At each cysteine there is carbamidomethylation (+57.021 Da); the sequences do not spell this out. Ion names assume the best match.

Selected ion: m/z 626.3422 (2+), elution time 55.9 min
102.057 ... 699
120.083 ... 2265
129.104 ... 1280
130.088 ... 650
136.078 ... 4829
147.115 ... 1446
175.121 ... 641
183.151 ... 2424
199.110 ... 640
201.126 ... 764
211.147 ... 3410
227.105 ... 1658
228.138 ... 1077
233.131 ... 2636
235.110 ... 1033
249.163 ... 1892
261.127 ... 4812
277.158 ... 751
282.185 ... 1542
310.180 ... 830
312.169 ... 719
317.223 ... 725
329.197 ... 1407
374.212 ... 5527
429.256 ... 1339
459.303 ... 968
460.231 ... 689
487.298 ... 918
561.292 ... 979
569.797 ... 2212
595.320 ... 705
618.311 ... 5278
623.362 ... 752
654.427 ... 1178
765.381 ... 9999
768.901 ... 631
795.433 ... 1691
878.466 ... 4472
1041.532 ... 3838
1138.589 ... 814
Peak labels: 175.12 is y(1) +R, 329.20 is y(3) +PG, 561.29 is y(5) +TM, 618.31 is y(6) +G, 765.38 is y(7) +F, 878.47 is y(8) +I, 1041.53 is y(9) +Y, 1138.59 is y(10) +P, 569.80 is y(10)²⁺, 211.15 is b(2) +LP, 374.21 is b(3) +Y, 487.30 is b(4) +I, 312.17 is y(3)-NH3, 183.15 is a(2), 459.30 is a(4), 233.13 is PY-CO internal, 249.16 is YI-CO internal, 261.13 is PY internal, 277.16 is YI internal, 120.08 is F immonium, 136.08 is Y immonium
Peptide candidates: {"LPYIFGTMPGR": "99%"}
Matched intensity: 76%; Bond coverage: 8 of 10; Source protein: NAD(P)-dependent oxidoreductase (RAK27_09395, A0AAW9K634); Location: 165-175; Taxon: Carnobacterium maltaromaticum; Order taken from the database: T7-M8, P9-G10

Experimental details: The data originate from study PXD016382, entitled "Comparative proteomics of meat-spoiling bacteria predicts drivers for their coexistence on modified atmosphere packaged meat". Five meat-spoiling bacteria (Brochothrix thermosphacta and four lactic acid bacteria of the genera Carnobacterium and Leuconostoc) were grown in a meat simulation medium under constant aeration with air, 100% N2, 30% CO2/70% O2 or 30% CO2/70% N2. The study asks how oxygen and carbon dioxide reshape each species' proteome, using label-free quantitative proteomics of exponential-phase cells from triplicate cultures. Recorded for this sample: material: bacterial cells; medium: meat simulation medium; time: exponential growth phase. Proteins were cut into peptides with trypsin. Precursors were fragmented using HCD; instrument: Q Exactive HF-X.